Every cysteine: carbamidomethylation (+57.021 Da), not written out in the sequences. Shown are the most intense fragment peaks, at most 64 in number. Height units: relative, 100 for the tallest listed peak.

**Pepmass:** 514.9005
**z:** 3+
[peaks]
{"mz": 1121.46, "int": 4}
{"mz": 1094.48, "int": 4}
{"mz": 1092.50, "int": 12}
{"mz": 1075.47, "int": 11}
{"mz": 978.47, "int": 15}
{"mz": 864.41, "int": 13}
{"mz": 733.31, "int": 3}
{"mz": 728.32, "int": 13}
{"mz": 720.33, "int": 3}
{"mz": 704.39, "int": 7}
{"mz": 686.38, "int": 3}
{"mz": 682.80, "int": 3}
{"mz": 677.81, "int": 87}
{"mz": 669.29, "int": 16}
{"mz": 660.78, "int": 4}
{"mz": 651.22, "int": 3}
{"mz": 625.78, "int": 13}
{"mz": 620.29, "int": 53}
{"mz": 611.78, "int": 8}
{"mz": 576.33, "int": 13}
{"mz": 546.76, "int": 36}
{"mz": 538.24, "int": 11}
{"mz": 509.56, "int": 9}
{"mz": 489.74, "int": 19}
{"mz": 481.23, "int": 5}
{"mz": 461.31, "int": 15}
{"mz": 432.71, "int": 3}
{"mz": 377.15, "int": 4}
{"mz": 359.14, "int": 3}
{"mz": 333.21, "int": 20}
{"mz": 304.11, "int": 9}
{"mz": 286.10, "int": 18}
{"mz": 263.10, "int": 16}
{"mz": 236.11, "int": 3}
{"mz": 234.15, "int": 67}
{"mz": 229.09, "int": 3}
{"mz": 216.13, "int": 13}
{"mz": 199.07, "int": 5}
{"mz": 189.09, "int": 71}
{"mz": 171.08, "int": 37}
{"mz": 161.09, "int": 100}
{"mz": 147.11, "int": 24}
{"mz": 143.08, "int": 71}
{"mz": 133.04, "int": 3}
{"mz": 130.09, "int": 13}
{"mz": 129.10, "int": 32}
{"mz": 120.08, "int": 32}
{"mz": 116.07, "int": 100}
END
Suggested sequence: STDFNNCQDKVSK [99%]
Mods: only the fixed ones
Calculated monoisotopic mass: 1541.6780 Da
Precursor error: +1.1 ppm
Intensity explained: 73%
Bonds covered: 11 of 12
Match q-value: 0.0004
Measured neutral mass: 1541.680 Da
Interpreted peaks:
147.11  y1
234.15  y2
333.21  y3
461.31  y4
576.33  y5
704.39  y6
432.71  y7^2
978.47  y8
489.74  y8^2
546.76  y9^2
620.29  y10^2
677.81  y11^2
189.09  b2
304.11  b3
129.10  y1-H2O
130.09  y1-NH3
216.13  y2-H2O
686.38  y6-H2O
481.23  y8-NH3^2
538.24  y9-NH3^2
611.78  y10-NH3^2
669.29  y11-NH3^2
171.08  b2-H2O
286.10  b3-H2O
161.09  a2
229.09  internal-NN
263.10  internal-DF
377.15  internal-DFN
120.08  F immonium
133.04  C(cam) immonium

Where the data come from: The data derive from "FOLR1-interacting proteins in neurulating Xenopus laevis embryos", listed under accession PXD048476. Sample: Xenopus laevis. Digestion: trypsin. The data come from Q Exactive.